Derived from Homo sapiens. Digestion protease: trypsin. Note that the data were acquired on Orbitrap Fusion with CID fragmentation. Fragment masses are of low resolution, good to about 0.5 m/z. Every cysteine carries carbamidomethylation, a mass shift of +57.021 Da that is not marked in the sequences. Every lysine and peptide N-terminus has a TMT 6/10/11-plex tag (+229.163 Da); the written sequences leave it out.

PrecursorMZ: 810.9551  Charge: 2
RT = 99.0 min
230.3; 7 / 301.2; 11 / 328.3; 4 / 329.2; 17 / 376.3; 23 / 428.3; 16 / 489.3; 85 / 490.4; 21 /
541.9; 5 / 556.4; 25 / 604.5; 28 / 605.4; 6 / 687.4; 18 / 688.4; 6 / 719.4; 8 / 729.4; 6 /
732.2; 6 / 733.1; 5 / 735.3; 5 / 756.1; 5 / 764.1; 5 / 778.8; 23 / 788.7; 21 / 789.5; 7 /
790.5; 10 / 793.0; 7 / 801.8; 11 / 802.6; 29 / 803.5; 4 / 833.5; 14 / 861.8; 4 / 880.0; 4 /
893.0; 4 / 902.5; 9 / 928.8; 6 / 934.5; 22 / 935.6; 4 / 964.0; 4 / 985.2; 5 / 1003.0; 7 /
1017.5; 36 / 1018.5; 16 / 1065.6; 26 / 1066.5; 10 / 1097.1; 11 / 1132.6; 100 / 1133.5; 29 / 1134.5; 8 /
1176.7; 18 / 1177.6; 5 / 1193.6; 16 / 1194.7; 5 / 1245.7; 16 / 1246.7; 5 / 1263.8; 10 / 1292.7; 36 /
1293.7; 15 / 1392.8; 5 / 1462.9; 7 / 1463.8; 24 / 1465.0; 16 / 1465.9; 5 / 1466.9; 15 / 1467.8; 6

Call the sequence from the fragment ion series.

The precursor sits at m/z 810.9551 with charge 2+, so the neutral mass is 1619.896 Da.

y ladder as read from the C-terminus, with water plus a proton (19.018) as the base:
y1 376.3: +357.3 = K(+229.16)
y2 489.3: +113.0 = L/I
y3 604.5: +115.2 = D
y4 719.4: +114.9 = D
y5 833.5: +114.1 = N
y6 934.5: +101.0 = T
y7 1065.6: +131.1 = M
y8 1193.6: +128.0 = Q
y9 1292.7: +99.1 = V
Interval from the last y ion to the full peptide (MH+): 328.2 = V with the terminal +229.16

b series read N-terminus first; origin at a proton (1.007):
b1 329.2: +328.2 = V with the terminal +229.16
b2 428.3: +99.1 = V
b3 556.4: +128.1 = Q
b4 687.4: +131.0 = M
b6 902.5: +215.1 = a mass that would fit N + T, or Q + S
b7 1017.5: +115.0 = D
b8 1132.6: +115.1 = D
b9 1245.7: +113.1 = L/I
How far from the last b ion to MH+ minus water? 357.2 = K(+229.16)

VVQMTNDDIK is the matched peptide, and its calculated mass is 1619.896 Da. The mass differences alone cannot distinguish L from I.

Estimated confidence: almost certain
Fragment matches: a1 = 301.2; b1 = 329.2; y1 = 376.3; b2 = 428.3; y2 = 489.3; y2 iso1 = 490.4; b3 = 556.4; y3 = 604.5; y3 iso1 = 605.4; b4 = 687.4; b4 iso1 = 688.4; y4 = 719.4; precursor-H2O^2 = 801.8; y5 = 833.5; b6 = 902.5; y6 = 934.5; y6 iso1 = 935.6; b7 = 1017.5; b7 iso1 = 1018.5; y7 = 1065.6; y7 iso1 = 1066.5; b8 = 1132.6; b8 iso1 = 1133.5; y8-NH3 = 1176.7; y8-NH3 iso1 = 1177.6; y8 = 1193.6; y8 iso1 = 1194.7; b9 = 1245.7; b9 iso1 = 1246.7; y9 = 1292.7; y9 iso1 = 1293.7